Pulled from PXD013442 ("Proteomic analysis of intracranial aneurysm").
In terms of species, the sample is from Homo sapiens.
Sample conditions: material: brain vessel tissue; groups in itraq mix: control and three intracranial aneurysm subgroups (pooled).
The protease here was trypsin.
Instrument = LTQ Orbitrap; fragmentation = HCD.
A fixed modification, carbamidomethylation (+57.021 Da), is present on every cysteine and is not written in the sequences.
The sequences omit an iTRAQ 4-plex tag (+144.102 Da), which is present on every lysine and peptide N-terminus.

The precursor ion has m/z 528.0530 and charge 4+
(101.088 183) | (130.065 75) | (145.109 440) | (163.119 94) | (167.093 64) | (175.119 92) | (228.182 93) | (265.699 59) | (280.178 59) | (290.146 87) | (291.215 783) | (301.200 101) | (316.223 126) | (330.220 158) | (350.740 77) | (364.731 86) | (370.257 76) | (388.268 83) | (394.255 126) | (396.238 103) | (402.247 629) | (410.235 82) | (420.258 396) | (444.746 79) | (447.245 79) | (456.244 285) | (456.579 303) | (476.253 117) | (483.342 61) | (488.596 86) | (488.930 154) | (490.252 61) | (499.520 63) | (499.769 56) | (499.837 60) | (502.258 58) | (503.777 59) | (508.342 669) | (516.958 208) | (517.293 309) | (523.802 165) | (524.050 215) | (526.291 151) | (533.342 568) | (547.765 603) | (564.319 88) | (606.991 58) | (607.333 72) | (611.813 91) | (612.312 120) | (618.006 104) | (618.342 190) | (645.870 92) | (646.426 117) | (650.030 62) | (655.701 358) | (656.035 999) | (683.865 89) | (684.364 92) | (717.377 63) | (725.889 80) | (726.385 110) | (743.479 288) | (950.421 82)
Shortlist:
- LKECCDKPLLEK (almost certain, 99%)
Chemical formula: C81[13C]12H161N21[15N]4O25S2; Theoretical neutral mass: 2108.1821 Da; Error: +0.4 ppm; Species: Bos taurus; Stretches of unproven order: none
Peak assignments: 145.109 [whole tag], 265.699 [b2++], 291.215 [y1], 330.220 [b3++], 370.257 [internal KP], 402.247 [y2-H2O], 410.235 [b4++], 420.258 [y2], 456.244 [b7+++], 456.579 [b7+++ iso1], 483.342 [internal KPL], 488.596 [b8+++], 490.252 [b5++], 508.342 [y6++], 523.802 [precursor-NH3++++], 524.050 [precursor-NH3++++ iso1], 526.291 [b9+++], 533.342 [y3], 547.765 [b6++], 618.006 [y11+++], 618.342 [y11+++ iso1], 645.870 [y8++], 646.426 [y4], 683.865 [b7++], 684.364 [b7++ iso1], 717.377 [y9-NH3++], 725.889 [y9++], 726.385 [y9++ iso1], 743.479 [y5]